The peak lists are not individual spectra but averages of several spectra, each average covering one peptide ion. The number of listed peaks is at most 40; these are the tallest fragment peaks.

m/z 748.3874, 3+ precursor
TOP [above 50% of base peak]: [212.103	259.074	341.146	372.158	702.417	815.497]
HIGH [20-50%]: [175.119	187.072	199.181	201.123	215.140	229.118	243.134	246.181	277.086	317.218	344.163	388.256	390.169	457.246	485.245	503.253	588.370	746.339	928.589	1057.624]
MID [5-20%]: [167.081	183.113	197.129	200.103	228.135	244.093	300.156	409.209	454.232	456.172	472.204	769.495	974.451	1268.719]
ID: EM(ox)LIADGIDPN(deam)ELLNSLAAVK
Estimated confidence: very high, 99%
Formula: C97H163N23O35S
Matched intensity: 68%
Annotation: y8 815.497 | b3-H2O 372.158 | y7 702.417 | b2-H2O 259.074 | b3 390.169 | b2 277.086 | y9 928.589 | b4-H2O 485.245 | y4 388.256 | internal SL 201.123 | b4 503.253 | internal ID 229.118 | y2 246.181 | y3 317.218 | internal EL-CO 215.140 | internal AD 187.072 | y10 1057.624 | y6 588.370 | b7 746.339 | internal EL 243.134 | internal ADG 244.093 | b9 974.451 | internal IAD 300.156 | internal LN 228.135 | internal SL-H2O 183.113

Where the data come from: Sample origin: Escherichia coli. The peptide ions were fragmented by HCD.